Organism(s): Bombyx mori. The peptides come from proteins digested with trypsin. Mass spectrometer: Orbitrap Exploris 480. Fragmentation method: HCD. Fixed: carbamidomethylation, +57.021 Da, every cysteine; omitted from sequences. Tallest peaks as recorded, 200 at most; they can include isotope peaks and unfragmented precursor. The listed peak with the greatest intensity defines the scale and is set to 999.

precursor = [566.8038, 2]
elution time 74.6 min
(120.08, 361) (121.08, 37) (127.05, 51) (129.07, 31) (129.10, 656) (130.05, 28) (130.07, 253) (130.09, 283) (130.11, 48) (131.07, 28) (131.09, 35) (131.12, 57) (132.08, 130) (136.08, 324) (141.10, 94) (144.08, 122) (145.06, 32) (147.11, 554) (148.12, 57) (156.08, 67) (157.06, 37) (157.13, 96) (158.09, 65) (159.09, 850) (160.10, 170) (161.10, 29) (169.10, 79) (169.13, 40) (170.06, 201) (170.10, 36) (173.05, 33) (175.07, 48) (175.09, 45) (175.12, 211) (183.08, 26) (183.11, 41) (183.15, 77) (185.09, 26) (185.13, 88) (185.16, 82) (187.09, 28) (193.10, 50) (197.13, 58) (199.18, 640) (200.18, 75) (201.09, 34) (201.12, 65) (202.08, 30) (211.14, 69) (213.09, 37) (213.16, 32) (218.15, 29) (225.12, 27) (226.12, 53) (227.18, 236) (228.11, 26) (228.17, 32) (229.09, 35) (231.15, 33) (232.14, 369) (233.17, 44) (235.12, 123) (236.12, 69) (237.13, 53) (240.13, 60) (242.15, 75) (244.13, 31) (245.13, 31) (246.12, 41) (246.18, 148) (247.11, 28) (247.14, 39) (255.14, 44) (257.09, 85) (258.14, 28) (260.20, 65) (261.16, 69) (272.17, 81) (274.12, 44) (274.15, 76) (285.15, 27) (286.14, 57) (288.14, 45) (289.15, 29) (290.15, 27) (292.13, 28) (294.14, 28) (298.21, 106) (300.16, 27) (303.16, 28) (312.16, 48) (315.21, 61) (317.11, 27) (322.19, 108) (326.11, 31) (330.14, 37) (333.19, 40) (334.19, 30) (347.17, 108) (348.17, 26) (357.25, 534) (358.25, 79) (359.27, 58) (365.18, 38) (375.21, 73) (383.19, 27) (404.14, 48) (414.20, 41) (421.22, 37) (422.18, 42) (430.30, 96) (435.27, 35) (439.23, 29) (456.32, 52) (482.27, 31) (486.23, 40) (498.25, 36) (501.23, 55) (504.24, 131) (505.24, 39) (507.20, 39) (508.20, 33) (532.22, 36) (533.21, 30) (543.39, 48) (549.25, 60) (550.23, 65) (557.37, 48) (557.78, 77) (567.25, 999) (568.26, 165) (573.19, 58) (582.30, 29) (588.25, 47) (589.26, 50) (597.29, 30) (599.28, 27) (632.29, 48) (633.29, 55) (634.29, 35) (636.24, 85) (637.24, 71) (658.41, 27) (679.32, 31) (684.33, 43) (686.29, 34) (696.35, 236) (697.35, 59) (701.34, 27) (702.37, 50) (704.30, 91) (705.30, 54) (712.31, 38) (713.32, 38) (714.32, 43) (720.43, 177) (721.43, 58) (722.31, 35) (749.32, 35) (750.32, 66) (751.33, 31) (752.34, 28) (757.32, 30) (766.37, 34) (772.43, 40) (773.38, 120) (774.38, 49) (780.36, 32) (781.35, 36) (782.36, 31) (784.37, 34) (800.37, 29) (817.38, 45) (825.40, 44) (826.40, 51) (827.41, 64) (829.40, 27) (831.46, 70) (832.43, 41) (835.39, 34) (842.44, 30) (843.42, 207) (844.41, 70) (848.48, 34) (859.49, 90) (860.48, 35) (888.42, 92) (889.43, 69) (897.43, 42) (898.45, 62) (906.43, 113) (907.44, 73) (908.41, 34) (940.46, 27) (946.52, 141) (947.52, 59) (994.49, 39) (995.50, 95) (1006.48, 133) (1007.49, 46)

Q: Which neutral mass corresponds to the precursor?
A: The m/z less the proton mass (1.00728), all multiplied by 2, is 1131.593 Da.

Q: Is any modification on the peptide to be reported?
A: None.

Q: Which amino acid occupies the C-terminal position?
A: Residue: lysine (K).

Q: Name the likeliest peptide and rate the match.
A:
- WSSNDIAIVK (confidence 0.99)

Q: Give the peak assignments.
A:
ion	m/z
y1-H2O	129.10
y1-NH3	130.09
y1-NH3 M+1	131.09
y1	147.11
y1 M+1	148.12
Imm-W	159.09
Imm-W M+1	160.10
Imm-W M+2	161.10
a2	246.12
y2	246.18
b2	274.12
internal-IAI	298.21
internal-DIA	300.16
internal-SND	317.11
y3	359.27
internal-SSND	404.14
y4	430.30
y5	543.39
b5-NH3	573.19
y6	658.41
b7-NH3	757.32
y8	859.49
y8 M+1	860.48
y9	946.52
y9 M+1	947.52